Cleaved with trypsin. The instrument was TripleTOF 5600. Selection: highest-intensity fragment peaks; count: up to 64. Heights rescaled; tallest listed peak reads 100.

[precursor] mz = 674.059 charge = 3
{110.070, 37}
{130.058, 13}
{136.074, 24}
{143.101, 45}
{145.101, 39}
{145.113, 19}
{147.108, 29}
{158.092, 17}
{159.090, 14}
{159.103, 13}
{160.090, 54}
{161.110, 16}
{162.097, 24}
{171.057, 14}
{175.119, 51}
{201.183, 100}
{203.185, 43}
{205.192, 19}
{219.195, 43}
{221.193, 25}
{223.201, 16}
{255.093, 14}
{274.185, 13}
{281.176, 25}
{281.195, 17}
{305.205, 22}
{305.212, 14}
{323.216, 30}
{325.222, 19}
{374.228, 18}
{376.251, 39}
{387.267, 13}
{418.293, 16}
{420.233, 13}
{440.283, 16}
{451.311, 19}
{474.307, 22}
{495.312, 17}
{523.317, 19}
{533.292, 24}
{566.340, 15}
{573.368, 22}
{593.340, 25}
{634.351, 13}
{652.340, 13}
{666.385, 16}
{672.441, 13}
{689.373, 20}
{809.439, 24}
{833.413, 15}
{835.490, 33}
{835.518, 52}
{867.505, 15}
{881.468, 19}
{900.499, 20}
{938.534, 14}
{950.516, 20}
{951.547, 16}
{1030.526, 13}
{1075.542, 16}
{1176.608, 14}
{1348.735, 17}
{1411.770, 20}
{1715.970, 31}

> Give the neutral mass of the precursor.
The expression (m/z − 1.00728) × 3 evaluates to 2019.155 Da.

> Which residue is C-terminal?
Arginine [R].

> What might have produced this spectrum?
(itraq8)-AFK(itraq8)DDYVVSLVR
Reliability: 0.99

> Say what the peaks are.
175.119 y1, 376.251 b1, 835.490 y7, 593.340 b5 2+, 533.292 y9 2+, 136.074 imm(Y), 474.307 y4, 573.368 y5, 950.516 y8, 523.317 b2, 1348.735 b6, 158.092 y1-NH3, 305.212 cleaved tag, 387.267 y3, 274.185 y2, 672.441 y6

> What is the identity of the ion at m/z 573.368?
The identity of the m/z 573.368 peak is y5: the last 5 residues (VSLVR), charge 1+.